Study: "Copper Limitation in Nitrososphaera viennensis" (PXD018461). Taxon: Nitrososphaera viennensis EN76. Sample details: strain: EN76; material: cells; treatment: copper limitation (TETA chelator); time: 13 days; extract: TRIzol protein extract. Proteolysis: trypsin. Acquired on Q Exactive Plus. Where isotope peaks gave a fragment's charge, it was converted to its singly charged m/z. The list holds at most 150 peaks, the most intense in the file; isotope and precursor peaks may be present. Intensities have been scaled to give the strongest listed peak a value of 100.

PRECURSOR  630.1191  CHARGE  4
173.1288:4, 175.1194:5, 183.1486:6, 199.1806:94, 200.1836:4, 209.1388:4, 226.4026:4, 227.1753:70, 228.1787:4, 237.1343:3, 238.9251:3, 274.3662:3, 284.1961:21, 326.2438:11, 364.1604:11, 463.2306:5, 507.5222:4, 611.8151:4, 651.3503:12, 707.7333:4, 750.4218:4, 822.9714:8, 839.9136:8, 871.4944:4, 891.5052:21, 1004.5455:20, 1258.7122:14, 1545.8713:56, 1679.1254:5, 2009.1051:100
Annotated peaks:
ion	m/z
y1 +R	175.1194
y5	651.3503
y6 +V	750.4218
y13	1545.8713
y14++ +V	822.9714
y15++ +H	891.5052
y17++ +PE	1004.5455
y18+++ +I	707.7333
b2 +LL	227.1753
b3 +V	326.2438
a2	199.1806
internal HV-CO	209.1388
internal HV	237.1343
internal LVA	284.1961
internal PEH	364.1604
internal PEHV	463.2306
a2 isotope	200.1836
b2 isotope	228.1787
Interpretation: LLVAIPEHVPVRDSIKVLEYAR (probable)
Modifications: none
Elemental formula: C116H193N31O31
Error: -0.2 ppm
Matched intensity: 69%
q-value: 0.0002
Precursor neutral mass: 2516.447 Da
Order not fixed by the main ion series: P6-E7, P10-K16, L18-A21